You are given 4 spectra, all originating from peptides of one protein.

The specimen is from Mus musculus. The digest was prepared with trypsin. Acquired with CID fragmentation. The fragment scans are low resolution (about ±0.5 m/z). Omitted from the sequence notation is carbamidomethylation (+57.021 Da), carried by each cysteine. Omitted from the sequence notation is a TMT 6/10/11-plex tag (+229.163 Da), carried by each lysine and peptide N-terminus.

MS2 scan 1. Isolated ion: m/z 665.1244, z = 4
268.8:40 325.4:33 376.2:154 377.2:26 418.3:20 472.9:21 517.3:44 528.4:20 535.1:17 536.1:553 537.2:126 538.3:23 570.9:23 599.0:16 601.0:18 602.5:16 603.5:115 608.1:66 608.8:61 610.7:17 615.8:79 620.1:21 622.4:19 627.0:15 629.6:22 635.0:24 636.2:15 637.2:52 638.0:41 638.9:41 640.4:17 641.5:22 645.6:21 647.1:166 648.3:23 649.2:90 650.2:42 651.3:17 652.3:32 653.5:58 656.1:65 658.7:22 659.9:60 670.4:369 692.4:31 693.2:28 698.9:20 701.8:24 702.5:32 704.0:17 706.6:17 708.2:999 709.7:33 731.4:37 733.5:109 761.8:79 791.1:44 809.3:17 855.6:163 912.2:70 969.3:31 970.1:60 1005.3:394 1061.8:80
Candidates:
#1 LGANSGLHIIIFDEIDAICK (99%)
Identified fragments: 376.2 [y1] | 536.1 [y2] | 649.2 [y3] | 670.4 [y9++] | 603.5 [b10++] | 659.9 [b11++] | 733.5 [b12++] | 855.6 [b14++] | 1005.3 [b17++] | 1061.8 [b18++] | 377.2 [y1 isotope] | 537.2 [y2 isotope] | 650.2 [y3 isotope]

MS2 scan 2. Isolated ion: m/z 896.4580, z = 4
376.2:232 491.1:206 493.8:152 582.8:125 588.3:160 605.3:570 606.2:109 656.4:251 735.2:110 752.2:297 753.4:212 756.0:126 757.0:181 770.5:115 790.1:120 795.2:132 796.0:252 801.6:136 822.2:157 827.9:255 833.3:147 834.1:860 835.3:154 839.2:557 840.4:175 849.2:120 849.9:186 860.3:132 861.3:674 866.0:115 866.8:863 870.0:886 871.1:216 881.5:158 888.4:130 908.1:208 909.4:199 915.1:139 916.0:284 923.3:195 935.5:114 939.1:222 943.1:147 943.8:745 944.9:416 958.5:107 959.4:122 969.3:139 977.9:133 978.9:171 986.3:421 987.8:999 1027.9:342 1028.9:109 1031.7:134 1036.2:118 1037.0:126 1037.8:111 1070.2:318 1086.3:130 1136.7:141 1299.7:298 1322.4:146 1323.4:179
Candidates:
#1 M[+15.9949]AAEFIQQFNNQAFSVGQQLVFSFNDK (99%)
Identified fragments: 376.2 [y1] | 491.1 [y2] | 605.3 [y3] | 752.2 [y4] | 839.2 [y5] | 986.3 [y6] | 493.8 [y6++] | 849.2 [y13++] | 923.3 [y14++] | 958.5 [y15++] | 1136.7 [y18++] | 795.2 [b5] | 870.0 [b13++] | 943.8 [b14++] | 735.2 [y4-NH3] | 969.3 [y6-NH3] | 977.9 [b15-H2O++] | 606.2 [y3 isotope] | 840.4 [y5 isotope]

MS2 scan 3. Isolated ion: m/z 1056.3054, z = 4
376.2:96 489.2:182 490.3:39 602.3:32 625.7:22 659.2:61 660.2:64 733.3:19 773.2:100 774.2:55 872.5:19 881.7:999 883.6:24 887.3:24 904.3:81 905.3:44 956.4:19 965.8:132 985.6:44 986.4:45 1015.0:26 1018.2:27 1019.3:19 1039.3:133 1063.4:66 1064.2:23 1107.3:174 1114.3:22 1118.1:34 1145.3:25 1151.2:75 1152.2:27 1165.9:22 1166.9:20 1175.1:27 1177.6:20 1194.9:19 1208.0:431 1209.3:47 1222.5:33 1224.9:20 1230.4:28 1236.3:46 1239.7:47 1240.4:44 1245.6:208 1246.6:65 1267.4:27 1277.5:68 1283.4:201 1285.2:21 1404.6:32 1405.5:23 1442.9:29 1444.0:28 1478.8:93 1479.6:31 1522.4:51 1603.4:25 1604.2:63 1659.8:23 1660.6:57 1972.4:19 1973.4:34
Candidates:
#1 GDFLASLENDIKPAFGTNQEDYASYIMNGIIK (98%)
Identified fragments: 376.2 [y1] | 489.2 [y2] | 602.3 [y3] | 659.2 [y4] | 773.2 [y5] | 904.3 [y6] | 1267.4 [y9] | 733.3 [b5] | 1404.6 [b11] | 881.7 [b12++] | 965.8 [b14++] | 1039.3 [b15++] | 1118.1 [b17++] | 1175.1 [b18++] | 1603.4 [b25++] | 1659.8 [b26++] | 887.3 [y6-NH3] | 1165.9 [b18-H2O++] | 490.3 [y2 isotope] | 774.2 [y5 isotope] | 1405.5 [b11 isotope]

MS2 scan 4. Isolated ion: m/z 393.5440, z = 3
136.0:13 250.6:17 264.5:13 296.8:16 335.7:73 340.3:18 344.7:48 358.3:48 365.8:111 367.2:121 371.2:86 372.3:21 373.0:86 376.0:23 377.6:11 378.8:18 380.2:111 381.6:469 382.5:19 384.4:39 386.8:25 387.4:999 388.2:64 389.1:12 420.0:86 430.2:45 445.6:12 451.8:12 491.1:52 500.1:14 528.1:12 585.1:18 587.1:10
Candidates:
#1 AAQSTAMNR (95%)
Identified fragments: 420.0 [y3] | 491.1 [y4] | 344.7 [b5++] | 380.2 [b6++] | 335.7 [b5-H2O++] | 371.2 [b6-H2O++] | 387.4 [prec-H2O+++]

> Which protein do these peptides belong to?
Vesicle-fusing ATPase (Nsf, P46460).

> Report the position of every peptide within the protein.
MAAEFIQQFNNQAFSVGQQLVFSFNDK (117-143), LGANSGLHIIIFDEIDAICK (316-335), AAQSTAMNR (447-455), GDFLASLENDIKPAFGTNQEDYASYIMNGIIK (478-509).

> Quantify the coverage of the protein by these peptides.
Covered residues: 88/744 (12%).